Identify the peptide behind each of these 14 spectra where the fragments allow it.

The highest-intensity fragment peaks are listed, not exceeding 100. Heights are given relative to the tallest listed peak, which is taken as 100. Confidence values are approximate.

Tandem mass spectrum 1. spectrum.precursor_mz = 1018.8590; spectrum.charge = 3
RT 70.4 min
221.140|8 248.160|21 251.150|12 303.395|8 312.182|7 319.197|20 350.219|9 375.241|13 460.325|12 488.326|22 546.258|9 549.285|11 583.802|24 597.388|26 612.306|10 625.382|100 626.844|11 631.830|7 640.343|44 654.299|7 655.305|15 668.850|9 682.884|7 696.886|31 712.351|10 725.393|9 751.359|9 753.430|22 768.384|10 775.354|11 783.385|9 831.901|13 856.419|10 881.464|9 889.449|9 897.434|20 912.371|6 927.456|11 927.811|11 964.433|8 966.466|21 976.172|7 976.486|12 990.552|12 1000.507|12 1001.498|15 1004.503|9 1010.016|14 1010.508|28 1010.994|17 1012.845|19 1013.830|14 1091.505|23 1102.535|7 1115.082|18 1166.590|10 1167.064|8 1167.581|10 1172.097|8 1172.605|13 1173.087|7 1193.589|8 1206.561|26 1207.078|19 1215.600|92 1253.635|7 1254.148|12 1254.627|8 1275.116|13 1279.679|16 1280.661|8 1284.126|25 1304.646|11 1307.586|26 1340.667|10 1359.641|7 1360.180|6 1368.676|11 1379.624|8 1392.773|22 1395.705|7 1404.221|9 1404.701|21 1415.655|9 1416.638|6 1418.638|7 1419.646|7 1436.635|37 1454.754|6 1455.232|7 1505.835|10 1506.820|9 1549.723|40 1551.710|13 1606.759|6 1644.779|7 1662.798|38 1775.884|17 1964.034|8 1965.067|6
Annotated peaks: none
Top hit: no confident match

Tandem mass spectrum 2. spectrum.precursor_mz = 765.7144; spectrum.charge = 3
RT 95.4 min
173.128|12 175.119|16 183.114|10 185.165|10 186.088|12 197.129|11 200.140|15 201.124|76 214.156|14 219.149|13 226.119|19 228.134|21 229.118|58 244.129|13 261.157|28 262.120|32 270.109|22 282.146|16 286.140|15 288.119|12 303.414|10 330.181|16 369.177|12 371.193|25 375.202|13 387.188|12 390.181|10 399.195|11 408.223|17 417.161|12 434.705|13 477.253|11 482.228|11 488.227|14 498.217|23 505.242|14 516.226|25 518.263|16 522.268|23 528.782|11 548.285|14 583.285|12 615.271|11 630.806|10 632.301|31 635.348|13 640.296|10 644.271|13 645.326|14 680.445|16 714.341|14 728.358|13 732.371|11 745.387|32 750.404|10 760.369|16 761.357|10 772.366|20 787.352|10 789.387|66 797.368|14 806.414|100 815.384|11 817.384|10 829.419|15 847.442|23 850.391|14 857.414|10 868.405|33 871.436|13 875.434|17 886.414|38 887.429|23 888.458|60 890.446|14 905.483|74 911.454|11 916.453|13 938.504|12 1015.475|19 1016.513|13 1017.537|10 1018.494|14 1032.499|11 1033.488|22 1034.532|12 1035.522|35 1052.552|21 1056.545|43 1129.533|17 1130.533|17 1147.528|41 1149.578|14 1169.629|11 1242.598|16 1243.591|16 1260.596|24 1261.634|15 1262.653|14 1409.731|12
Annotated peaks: none
Top hit: no peptide assigned

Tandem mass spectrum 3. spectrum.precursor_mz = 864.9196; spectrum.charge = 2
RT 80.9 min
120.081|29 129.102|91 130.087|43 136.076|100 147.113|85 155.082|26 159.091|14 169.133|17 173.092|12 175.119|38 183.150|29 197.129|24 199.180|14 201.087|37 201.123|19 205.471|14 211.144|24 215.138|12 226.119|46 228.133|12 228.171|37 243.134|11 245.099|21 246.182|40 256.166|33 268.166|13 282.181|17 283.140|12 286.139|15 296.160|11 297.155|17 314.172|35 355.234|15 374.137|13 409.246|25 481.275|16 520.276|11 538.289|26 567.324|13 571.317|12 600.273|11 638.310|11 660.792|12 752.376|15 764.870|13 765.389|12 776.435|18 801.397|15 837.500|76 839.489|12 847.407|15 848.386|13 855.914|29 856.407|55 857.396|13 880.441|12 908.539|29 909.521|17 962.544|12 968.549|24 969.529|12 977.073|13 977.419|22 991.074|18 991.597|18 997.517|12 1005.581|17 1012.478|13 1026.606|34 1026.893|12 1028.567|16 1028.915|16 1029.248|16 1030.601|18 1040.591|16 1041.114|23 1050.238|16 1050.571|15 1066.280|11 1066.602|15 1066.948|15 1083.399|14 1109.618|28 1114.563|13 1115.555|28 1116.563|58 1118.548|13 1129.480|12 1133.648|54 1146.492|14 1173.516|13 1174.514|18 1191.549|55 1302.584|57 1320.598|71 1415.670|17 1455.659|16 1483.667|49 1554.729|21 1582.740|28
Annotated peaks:
mz,ion
147.113,y1
246.182,y2
409.246,y3
538.289,y4
752.376,y6
1146.492,y9
1302.584,y11
1415.670,y12
201.087,b2
314.172,b3
1191.549,b11
1320.598,b12
1483.667,b13
1582.740,b14
129.102,y1-H2O
130.087,y1-NH3
228.171,y2-H2O
520.276,y4-H2O
1129.480,y9-NH3
296.160,b3-H2O
173.092,a2
1455.659,a13
1554.729,a14
855.914,precursor-H2O^2
856.407,precursor-NH3^2
355.234,int(ALLG)
136.076,immonium Y
Top hit: EALLGVQEDVDEYVK with a sodium ion in place of a proton (+21.982 Da) (unlocalised) 0.90

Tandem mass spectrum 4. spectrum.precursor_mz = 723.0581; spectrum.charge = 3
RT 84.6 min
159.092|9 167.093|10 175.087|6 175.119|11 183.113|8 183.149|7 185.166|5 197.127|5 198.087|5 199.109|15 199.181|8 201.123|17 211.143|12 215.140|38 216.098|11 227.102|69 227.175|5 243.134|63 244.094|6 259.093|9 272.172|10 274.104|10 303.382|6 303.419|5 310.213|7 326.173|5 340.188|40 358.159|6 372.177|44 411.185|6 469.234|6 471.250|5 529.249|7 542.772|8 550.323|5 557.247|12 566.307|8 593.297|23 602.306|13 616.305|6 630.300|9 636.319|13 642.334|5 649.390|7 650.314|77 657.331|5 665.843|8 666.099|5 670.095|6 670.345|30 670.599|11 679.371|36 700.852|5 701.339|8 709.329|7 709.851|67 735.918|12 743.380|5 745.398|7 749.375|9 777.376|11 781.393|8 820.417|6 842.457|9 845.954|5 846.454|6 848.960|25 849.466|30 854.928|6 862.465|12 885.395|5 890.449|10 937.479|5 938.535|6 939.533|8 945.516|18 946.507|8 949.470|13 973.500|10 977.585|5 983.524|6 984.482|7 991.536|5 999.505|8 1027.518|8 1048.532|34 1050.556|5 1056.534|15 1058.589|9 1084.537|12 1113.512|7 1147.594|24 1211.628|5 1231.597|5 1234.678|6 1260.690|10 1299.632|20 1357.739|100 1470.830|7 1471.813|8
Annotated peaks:
mz,ion
820.417,y7
949.470,y8
1048.532,y9
1147.594,y10
1260.690,y11
1357.739,y12
679.371,y12^2
1470.830,y13
735.918,y13^2
848.960,y15^2
243.134,b2
372.177,b3
471.250,b4
215.140,a2
310.213,int(PLV)
326.173,int(EVP)
340.188,int(PEL)
358.159,int(EEV)
550.323,int(PELPL)
649.390,int(PELPLV)
849.466,y15^2+i
Top hit: IEEVPELPLVVED[-18.0106]KVEGYK 0.50; alternatively IEEVPELPLVVEDKVE[-18.0106]GYK 0.20; alternatively IEEVPELPLVVE[-18.0106]DKVEGYK 0.05
Too few site-determining ions to place the modification firmly.

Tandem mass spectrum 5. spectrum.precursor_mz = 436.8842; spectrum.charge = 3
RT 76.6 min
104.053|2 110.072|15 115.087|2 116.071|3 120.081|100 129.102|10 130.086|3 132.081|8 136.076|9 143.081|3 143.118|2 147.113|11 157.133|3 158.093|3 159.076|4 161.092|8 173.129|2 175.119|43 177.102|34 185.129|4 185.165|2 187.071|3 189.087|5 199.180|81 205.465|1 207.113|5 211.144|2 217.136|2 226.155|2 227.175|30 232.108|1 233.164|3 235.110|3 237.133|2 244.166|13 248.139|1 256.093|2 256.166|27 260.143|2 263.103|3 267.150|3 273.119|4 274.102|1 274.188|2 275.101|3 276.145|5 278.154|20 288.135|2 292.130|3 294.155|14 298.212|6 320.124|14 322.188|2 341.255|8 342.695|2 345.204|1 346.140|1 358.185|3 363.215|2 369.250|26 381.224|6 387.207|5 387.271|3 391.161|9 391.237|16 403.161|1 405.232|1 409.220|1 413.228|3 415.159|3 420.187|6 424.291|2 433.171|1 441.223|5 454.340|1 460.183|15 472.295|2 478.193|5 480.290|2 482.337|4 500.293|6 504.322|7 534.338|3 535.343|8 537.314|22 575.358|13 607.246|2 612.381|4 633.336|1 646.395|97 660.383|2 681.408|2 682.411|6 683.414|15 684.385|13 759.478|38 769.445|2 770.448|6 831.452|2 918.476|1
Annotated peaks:
mz,ion
147.113,y1
244.166,y2
381.224,y3
480.290,y4
537.314,y5
684.385,y6
342.695,y6^2
831.452,y7
918.476,y8
320.124,b2
391.161,b3
478.193,b4
129.102,y1-H2O
130.086,y1-NH3
226.155,y2-H2O
363.215,y3-H2O
460.183,b4-H2O
607.246,b5-H2O
177.102,a1
292.130,a2
256.093,int(DAS-H2O)
274.102,int(DAS)
294.155,int(GVH)
441.223,int(FGVH)
110.072,immonium H
120.081,immonium F
Top hit: [+57.0215]-FDASFFGVHPK 0.75

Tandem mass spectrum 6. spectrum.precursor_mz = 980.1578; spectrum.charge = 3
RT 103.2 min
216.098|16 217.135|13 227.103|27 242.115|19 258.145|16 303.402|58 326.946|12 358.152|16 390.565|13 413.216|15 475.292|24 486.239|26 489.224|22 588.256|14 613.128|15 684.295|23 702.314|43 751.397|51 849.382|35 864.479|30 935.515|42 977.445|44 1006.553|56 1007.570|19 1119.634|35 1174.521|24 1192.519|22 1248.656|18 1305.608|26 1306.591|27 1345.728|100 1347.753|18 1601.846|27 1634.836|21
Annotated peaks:
mz,ion
475.292,y4
751.397,y6
864.479,y7
935.515,y8
1006.553,y9
1119.634,y10
1345.728,y12
242.115,b2
486.239,b4
702.314,b6
849.382,b7
977.445,b8
1192.519,b10
1305.608,b11
258.145,y2-NH3
684.295,b6-H2O
1174.521,b10-H2O
216.098,int(QS)
227.103,int(PE)
Top hit: [+57.0215]-SPLMSEFQSQISSNPELAAIFESIQK 0.70

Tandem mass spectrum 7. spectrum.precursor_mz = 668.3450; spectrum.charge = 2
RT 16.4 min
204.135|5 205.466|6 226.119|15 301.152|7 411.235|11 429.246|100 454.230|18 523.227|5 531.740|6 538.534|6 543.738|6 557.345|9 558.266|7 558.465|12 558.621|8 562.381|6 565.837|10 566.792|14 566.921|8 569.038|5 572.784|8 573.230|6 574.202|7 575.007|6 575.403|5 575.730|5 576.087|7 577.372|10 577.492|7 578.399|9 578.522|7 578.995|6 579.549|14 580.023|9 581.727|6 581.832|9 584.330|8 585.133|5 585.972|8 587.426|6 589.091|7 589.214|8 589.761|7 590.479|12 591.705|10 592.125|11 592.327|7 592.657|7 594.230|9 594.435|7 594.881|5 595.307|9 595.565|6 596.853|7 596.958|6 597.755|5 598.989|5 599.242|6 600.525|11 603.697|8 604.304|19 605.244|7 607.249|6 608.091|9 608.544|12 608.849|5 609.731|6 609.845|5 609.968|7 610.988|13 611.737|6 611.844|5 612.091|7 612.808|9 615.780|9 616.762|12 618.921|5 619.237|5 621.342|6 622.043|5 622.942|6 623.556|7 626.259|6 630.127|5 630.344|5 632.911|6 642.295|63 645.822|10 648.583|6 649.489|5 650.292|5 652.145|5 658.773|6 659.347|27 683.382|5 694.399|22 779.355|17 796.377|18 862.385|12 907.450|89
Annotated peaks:
mz,ion
204.135,y2
429.246,y4
557.345,y5
694.399,y6
642.295,b8
779.355,b9
907.450,b10
454.230,b10^2
411.235,y4-H2O
558.266,b12-NH3^2
659.347,precursor-H2O^2
Top hit: GGR[+28.0313]GGGGDHKPQGK 0.35

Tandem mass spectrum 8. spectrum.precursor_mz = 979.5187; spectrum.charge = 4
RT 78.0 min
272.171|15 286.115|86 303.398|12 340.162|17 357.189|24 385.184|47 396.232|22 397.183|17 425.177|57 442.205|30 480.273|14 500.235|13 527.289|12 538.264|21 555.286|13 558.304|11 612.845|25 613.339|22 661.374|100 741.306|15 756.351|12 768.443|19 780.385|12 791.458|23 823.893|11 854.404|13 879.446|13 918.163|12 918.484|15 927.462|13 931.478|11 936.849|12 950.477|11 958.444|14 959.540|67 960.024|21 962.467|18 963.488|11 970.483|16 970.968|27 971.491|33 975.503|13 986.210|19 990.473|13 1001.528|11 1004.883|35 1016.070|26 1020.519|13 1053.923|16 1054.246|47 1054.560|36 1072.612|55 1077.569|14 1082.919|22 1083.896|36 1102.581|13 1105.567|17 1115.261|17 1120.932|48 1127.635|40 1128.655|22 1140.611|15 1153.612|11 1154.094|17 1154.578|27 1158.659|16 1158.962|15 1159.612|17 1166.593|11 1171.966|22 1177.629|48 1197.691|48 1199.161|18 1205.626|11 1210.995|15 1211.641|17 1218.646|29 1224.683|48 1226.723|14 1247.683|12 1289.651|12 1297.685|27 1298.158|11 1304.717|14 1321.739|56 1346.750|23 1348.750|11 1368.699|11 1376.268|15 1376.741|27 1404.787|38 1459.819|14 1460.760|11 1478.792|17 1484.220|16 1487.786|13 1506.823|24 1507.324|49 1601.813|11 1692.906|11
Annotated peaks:
mz,ion
272.171,y2
791.458,y7
396.232,y7^2
959.540,y9
480.273,y9^2
1127.635,y11
1224.683,y12
612.845,y12^2
1321.739,y13
661.374,y13^2
1016.070,y19^2
1072.612,y20^2
1197.691,y22^2
1376.268,y26^2
1404.787,y27^2
936.849,y27^3
1506.823,y29^2
1004.883,y29^3
1053.923,y30^3
1082.919,y31^3
1120.932,y32^3
286.115,b3
385.184,b4
442.205,b5
555.286,b6
756.351,b8
1077.569,b21^2
1297.685,b25^2
1177.629,b35^3
1304.717,y13-NH3
425.177,b5-NH3
538.264,b6-NH3
357.189,a4
1507.324,y29^2+i
Top hit: [+57.0215]-GGNVGINSFGFGGSNVHIILRPNTQPPPAPAPHATLPR 0.65

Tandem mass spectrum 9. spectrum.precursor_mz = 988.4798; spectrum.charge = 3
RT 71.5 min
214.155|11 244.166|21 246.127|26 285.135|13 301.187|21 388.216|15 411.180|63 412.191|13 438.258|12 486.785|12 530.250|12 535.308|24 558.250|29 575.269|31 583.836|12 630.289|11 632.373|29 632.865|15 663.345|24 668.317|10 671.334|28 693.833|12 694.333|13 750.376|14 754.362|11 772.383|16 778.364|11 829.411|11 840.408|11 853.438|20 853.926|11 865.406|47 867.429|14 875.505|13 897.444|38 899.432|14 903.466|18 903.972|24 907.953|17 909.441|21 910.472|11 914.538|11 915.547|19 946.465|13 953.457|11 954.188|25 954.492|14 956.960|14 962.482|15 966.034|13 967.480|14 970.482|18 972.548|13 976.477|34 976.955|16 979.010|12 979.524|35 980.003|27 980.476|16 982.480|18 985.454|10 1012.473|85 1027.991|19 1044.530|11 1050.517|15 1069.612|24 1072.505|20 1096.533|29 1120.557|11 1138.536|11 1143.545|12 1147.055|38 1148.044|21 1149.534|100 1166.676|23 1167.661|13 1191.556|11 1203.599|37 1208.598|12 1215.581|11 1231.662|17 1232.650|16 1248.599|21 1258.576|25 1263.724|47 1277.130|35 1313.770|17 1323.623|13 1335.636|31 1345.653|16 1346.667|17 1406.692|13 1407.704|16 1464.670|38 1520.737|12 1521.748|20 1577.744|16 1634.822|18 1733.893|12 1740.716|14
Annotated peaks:
mz,ion
244.166,y2
301.187,y3
388.216,y4
663.345,y6
778.364,y7
865.406,y8
1012.473,y9
1149.534,y10
575.269,y10^2
1248.599,y11
1335.636,y12
668.317,y12^2
1464.670,y13
1577.744,y14
853.438,y15^2
946.465,y17^2
1027.991,y18^2
1096.533,y19^2
1147.055,y20^2
1203.599,y21^2
1277.130,y22^2
1345.653,y23^2
897.444,y23^3
411.180,b3
558.250,b4
671.334,b5
772.383,b6
909.441,b7
1072.505,b8
1143.545,b9
1258.576,b10
693.833,b11^2
750.376,b12^2
907.953,b15^2
976.477,b16^2
1138.536,y20-NH3^2
754.362,b6-H2O
899.432,b15-NH3^2
967.480,b16-H2O^2
1323.623,b22-NH3^2
246.127,a2
982.480,precursor-H2O^3
285.135,int(HF)
694.333,b11^2+i
Top hit: [+43.0058]-MVHFLTHYADKIESVHFSDQFSGPK 0.60

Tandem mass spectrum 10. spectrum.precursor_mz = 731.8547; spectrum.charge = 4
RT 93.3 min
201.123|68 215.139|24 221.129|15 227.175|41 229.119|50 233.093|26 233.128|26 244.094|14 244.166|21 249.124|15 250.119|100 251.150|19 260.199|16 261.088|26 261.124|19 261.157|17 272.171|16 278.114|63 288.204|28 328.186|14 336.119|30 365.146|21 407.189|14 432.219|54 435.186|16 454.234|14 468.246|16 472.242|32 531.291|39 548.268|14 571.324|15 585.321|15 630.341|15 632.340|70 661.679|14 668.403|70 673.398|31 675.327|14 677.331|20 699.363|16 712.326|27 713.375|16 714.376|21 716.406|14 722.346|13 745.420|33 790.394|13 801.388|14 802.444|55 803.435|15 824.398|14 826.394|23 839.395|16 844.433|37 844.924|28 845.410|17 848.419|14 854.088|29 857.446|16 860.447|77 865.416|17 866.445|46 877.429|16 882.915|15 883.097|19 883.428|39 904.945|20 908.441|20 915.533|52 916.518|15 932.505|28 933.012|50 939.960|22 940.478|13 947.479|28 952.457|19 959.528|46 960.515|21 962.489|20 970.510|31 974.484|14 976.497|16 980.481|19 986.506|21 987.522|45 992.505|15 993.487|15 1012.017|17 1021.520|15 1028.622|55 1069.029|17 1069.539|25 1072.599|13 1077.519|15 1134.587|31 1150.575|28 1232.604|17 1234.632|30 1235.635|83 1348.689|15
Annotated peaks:
mz,ion
261.157,y2
432.219,y4
531.291,y5
632.340,y6
745.420,y7
860.447,y8
959.528,y9
1072.599,y10
904.945,y16^2
1012.017,y18^2
1069.029,y19^2
1150.575,y20^2
854.088,y22^3
883.097,y23^3
278.114,b2
365.146,b3
261.088,b2-NH3
250.119,a2
328.186,int(IVD)
472.242,int(DLKD)
883.428,y23^3+i
1069.539,y19^2+i
Top hit: NYSPYYNTIDDLKDQIVDLTVGNNK with a sodium ion in place of a proton (+21.982 Da); the site is not settled 0.90

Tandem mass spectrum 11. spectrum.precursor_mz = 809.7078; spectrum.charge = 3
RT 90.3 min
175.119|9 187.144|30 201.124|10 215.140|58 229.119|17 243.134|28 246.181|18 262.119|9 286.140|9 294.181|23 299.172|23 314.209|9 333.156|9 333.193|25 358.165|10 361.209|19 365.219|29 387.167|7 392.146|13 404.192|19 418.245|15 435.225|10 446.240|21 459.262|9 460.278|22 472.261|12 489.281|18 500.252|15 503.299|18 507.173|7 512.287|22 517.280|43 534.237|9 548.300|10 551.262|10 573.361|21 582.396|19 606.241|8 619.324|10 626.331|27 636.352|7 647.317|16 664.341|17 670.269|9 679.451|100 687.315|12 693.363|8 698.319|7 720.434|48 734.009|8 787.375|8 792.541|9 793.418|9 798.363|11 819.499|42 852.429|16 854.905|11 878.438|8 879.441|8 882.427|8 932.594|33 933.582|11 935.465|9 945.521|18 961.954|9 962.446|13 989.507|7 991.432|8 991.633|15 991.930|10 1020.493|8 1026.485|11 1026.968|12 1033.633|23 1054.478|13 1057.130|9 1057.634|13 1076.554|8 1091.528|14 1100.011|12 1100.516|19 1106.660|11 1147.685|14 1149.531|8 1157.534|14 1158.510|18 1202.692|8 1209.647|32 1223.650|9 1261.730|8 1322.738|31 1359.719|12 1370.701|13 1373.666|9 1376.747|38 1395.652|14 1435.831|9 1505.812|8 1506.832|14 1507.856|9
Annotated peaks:
mz,ion
333.193,y2
503.299,y4
852.429,y7
1373.666,y12
798.363,y14^2
854.905,y15^2
961.954,y17^2
1026.485,y18^2
1100.011,y19^2
1157.534,y20^2
229.119,b2
1054.478,b9
991.432,b18^2
201.124,a2
991.930,b18^2+i
1100.516,y19^2+i
Top hit: IDFEDVIAEPEGTHSFDGIWK, carrying a sodium ion in place of a proton (+21.982 Da) at an undetermined site 0.40

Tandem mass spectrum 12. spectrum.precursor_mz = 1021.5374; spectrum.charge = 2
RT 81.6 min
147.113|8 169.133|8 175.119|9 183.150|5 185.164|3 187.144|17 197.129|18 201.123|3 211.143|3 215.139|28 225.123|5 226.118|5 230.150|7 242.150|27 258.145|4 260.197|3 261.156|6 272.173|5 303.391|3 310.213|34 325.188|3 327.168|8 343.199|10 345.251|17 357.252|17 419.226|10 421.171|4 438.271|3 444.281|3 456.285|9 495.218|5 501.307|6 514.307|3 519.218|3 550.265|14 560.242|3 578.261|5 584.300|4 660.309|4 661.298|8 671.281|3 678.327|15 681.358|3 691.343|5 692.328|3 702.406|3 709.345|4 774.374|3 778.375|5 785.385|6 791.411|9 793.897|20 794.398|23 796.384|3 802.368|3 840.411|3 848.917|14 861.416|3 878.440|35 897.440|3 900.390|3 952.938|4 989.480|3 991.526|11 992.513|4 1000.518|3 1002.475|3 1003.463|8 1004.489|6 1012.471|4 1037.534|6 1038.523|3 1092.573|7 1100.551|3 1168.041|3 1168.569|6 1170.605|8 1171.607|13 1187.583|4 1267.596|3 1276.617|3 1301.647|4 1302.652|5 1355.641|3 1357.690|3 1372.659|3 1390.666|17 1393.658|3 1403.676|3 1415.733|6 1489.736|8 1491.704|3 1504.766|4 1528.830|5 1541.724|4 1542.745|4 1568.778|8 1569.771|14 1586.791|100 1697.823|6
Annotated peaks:
mz,ion
147.113,y1
261.156,y2
419.226,y4
550.265,y5
678.327,y6
791.411,y7
878.440,y8
991.526,y9
1092.573,y10
1390.666,y13
1489.736,y14
1586.791,y15
793.897,y15^2
215.139,b2
456.285,b4
660.309,y6-H2O
661.298,y6-NH3
861.416,y8-NH3
1276.617,y12-NH3
1372.659,y13-H2O
1568.778,y15-H2O
1569.771,y15-NH3
785.385,y15-NH3^2
1697.823,y16-NH3
848.917,y16-H2O^2
197.129,b2-H2O
310.213,b3-H2O
438.271,b4-H2O
187.144,a2
201.123,int(IS)
226.118,int(QP)
242.150,int(LQ)
325.188,int(QPV)
343.199,int(TLQ)
495.218,int(PVD[-18.0106]NS)
794.398,y15^2+i
Top hit: LTLQPVD[-18.0106]NSTISLQMGTNK 0.80; alternatively LTLQPVDNS[-18.0106]TISLQMGTNK 0.05
Too few site-determining ions to place the modification firmly.

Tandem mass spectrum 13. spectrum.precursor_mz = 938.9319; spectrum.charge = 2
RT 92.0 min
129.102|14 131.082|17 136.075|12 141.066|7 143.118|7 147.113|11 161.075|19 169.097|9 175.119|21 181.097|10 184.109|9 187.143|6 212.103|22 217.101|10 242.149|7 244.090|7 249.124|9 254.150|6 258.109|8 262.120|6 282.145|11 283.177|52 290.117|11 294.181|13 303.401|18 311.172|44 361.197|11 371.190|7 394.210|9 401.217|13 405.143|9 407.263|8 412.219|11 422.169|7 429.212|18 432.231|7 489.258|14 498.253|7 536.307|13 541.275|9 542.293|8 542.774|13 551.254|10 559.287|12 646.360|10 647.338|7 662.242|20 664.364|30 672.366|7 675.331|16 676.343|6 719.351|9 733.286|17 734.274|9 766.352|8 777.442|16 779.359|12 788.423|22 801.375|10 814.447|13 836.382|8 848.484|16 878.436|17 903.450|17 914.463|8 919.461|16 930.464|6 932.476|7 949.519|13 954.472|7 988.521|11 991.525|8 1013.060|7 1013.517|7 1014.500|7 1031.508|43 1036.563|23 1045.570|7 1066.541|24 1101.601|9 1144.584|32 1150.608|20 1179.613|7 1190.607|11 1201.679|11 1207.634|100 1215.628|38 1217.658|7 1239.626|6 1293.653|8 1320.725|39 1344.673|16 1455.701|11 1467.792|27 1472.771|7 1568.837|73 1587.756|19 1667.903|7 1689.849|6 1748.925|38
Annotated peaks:
mz,ion
175.119,y1
361.197,y2
489.258,y3
675.331,y4
788.423,y5
903.450,y6
1031.508,y7
1144.584,y8
1215.628,y9
1344.673,y10
1587.756,y12
290.117,b2
405.143,b3
662.242,b5
733.286,b6
1455.701,y11-NH3
836.382,y13-NH3^2
161.075,a1
262.120,a2
Top hit: [+57.0215]-MTDQEAIQDLWQWR 0.70

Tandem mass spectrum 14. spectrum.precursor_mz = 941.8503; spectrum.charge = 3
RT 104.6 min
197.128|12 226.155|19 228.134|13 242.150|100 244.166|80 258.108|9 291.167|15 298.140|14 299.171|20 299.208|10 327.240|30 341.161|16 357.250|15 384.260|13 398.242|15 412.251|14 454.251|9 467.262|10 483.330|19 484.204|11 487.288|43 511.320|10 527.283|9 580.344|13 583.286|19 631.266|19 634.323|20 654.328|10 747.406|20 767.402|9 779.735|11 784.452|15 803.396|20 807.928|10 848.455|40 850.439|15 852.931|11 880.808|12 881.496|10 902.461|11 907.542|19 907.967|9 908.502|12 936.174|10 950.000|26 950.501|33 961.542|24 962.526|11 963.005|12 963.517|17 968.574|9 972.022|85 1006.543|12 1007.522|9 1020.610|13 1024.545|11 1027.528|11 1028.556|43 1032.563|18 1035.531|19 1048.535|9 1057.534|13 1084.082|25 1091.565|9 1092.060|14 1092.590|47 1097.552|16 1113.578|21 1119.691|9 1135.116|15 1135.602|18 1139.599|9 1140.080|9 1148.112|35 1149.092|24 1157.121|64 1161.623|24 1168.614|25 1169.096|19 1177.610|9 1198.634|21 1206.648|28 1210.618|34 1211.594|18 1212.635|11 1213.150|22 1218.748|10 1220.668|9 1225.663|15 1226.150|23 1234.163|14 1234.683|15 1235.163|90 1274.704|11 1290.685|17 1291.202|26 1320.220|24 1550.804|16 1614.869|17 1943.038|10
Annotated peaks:
mz,ion
244.166,y2
357.250,y3
907.542,y8
1020.610,y9
1119.691,y10
1218.748,y11
1943.038,y17
972.022,y17^2
1028.556,y18^2
1092.590,y19^2
1157.121,y20^2
1206.648,y21^2
1235.163,y22^2
1320.220,y24^2
242.150,b3
412.251,b5
511.320,b6
881.496,b9
1027.528,b19^2
1091.565,b20^2
1177.610,b22^2
1234.163,b23^2
1290.685,b24^2
226.155,y2-H2O
963.005,y17-H2O^2
963.517,y17-NH3^2
1084.082,y19-NH3^2
1148.112,y20-H2O^2
1226.150,y22-H2O^2
961.542,b10-NH3
1168.614,b22-H2O^2
1169.096,b22-NH3^2
384.260,a5
483.330,a6
936.174,precursor-NH3^3
197.128,int(PV)
228.134,int(GLG)
258.108,int(EQ)
1092.060,b20^2+i
Top hit: ALGLGVEQLPVVFEDVVLHQATILPK and a calcium ion in place of two protons (+37.947 Da), position not fixed by the fragments 0.90

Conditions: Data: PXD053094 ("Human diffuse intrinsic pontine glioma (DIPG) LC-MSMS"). Biological source: Homo sapiens. The study examines how H3.3K27M oncohistones drive CREB5/ID1 expression to sustain stem-like states in diffuse intrinsic pontine glioma cells, and how CREB5 cooperates with BRG1. Flag-tag immunoprecipitation coupled with mass spectrometry was used to identify interaction partners of a Flag-tagged bait, compared with an empty-vector control. The sample: material: anti-Flag immunoprecipitate from whole-cell lysate; extract: Flag affinity pull-down, SDS-PAGE gel bands. Proteins were cut into peptides with trypsin. Spectra were recorded on Q Exactive HF using HCD fragmentation.